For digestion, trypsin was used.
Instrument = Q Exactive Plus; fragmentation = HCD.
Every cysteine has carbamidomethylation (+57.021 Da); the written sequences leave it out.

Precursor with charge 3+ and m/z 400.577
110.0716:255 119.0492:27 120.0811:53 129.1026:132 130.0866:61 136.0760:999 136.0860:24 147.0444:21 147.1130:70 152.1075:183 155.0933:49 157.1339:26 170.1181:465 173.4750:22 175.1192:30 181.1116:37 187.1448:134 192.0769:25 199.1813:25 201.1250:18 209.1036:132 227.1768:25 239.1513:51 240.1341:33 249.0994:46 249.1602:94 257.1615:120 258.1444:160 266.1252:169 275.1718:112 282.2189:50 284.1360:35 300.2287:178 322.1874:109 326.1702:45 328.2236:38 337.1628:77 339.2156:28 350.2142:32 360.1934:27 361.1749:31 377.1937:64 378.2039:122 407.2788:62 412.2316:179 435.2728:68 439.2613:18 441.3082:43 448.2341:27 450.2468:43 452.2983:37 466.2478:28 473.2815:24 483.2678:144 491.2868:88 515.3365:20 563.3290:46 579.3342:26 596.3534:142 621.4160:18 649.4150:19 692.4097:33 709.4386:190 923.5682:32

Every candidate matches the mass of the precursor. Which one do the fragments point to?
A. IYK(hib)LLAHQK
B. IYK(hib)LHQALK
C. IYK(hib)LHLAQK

The answer is A.

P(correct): 0.90
Peak assignments: 110.0716 [Imm-H]; 129.1026 [y1-H2O]; 130.0866 [y1-NH3]; 136.0760 [Imm-Y]; 147.1130 [y1]; 199.1813 [int(LL-CO)]; 209.1036 [int(AH)]; 227.1768 [int(LL)]; 249.1602 [a2]; 257.1615 [y2-H2O]; 258.1444 [y2-NH3]; 266.1252 [int(HQ)]; 275.1718 [y2]; 300.2287 [int(K(hib)L-CO)]; 322.1874 [int(LAH)]; 328.2236 [int(K(hib)L)]; 337.1628 [int(AHQ)]; 378.2039 [int(YK(hib))]; 412.2316 [y3]; 435.2728 [int(LLAH)]; 441.3082 [int(K(hib)LL)]; 450.2468 [int(LAHQ)]; 473.2815 [b3-H2O]; 483.2678 [y4]; 491.2868 [b3]; 596.3534 [y5]; 692.4097 [y6-NH3]; 709.4386 [y6]; 923.5682 [y7]